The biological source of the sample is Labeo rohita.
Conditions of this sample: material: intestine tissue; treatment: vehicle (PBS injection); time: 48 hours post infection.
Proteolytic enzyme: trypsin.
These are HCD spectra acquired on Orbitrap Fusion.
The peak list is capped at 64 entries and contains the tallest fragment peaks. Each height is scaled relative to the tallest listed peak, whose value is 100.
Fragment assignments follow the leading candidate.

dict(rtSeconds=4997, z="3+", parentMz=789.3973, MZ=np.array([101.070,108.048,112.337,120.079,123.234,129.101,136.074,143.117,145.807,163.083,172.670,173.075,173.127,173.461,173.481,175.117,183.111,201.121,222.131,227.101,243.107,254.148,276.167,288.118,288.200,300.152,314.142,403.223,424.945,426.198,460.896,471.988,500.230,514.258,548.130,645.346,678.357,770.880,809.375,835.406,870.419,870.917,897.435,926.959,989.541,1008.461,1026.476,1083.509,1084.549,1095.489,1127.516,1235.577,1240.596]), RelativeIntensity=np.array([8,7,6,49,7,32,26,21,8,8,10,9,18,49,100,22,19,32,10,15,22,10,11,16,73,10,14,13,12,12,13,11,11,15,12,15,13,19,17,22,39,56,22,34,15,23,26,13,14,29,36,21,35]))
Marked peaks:
immonium Q: 101.070
a2: 173.127
y1: 175.117
b2-H2O: 183.111
b2: 201.121
b3-H2O: 254.148
y2: 288.200
int(ADI): 300.152
int(ANQ): 314.142
y3: 403.223
b5: 514.258
y5: 645.346
y15++: 870.419
y15++ iso1: 870.917
y7: 897.435
y16++: 926.959
y8-H2O: 1008.461
y8: 1026.476
y9: 1127.516
y10: 1240.596
Suggested sequence: VTANQLAEADIITEHDLEDLR - 0.99
PTMs: none; Chemical formula: C100H164N28O38; Calculated monoisotopic mass: 2365.1761 Da; Precursor mass error: -2.6 ppm; Matched intensity: 45%